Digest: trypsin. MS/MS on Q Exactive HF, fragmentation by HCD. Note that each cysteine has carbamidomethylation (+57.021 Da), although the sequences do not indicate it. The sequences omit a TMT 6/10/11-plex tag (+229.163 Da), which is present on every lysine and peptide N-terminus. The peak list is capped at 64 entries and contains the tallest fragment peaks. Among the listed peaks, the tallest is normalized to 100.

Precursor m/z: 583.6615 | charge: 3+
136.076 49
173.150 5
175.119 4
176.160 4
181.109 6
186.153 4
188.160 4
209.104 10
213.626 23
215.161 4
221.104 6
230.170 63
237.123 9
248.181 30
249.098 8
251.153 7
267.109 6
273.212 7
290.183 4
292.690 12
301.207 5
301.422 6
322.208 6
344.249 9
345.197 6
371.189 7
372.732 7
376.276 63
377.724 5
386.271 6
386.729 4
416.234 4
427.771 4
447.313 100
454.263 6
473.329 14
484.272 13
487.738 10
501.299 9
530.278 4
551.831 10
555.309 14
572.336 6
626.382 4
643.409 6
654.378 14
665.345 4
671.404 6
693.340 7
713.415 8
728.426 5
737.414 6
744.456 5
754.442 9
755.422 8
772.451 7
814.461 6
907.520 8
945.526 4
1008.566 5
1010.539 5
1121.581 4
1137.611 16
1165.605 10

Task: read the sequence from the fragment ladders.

For the precursor at m/z 583.6615 in charge state 3+, the neutral mass is 1747.963 Da.

Take water plus a proton (19.018) as the start and read the y series from the C-terminus:
y1 376.276: +357.258 = K(+229.16)
y2 447.313: +71.037 = A
y4 713.415: +266.102 = a gap consistent with E + H
y5 814.461: +101.046 = T
Between the last y ion and the whole peptide (MH+): 934.51 = a gap of unknown composition

From the N-terminus, the b series, with one proton (1.007) as its origin:
b1 386.271: +385.264 = R with the terminal +229.16
b2 501.299: +115.028 = D
b3 572.336: +71.037 = A
b4 671.404: +99.068 = V
b5 772.451: +101.047 = T
b(n) 1165.605: +393.154 = a gap of unknown composition
From: last b ion; to: whole peptide (MH+ - H2O); difference: 565.35 = a gap of unknown composition

Between the cleavages of b 772.451 and y 814.461, by the precursor mass: 163.07 = Y
Between the cleavages of b 1165.605 and y 713.415, by the precursor mass: 129.04 = E
Between the cleavages of b 1165.605 and y 447.313, by the precursor mass: 137.06 = H

The peptide in the match is RDAVTYTEHAK, at 1747.962 Da by calculation.

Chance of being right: 99%
Peak labels: 136.076 = imm Y, 181.109 = HA-28 internal, 209.104 = HA internal, 230.170 = cleaved tag, 249.098 = EH-18 internal, 251.153 = b2^2, 267.109 = EH internal, 292.690 = y3^2, 376.276 = y1, 377.724 = b5-18^2, 386.271 = b1, 386.729 = b5^2, 447.313 = y2, 484.272 = b2-17, 501.299 = b2, 555.309 = b3-17, 572.336 = b3, 643.409 = a4, 654.378 = b4-17, 671.404 = b4, 713.415 = y4, 744.456 = a5, 754.442 = b5-18, 755.422 = b5-17, 772.451 = b5, 814.461 = y5, 1137.611 = a8, 1165.605 = b8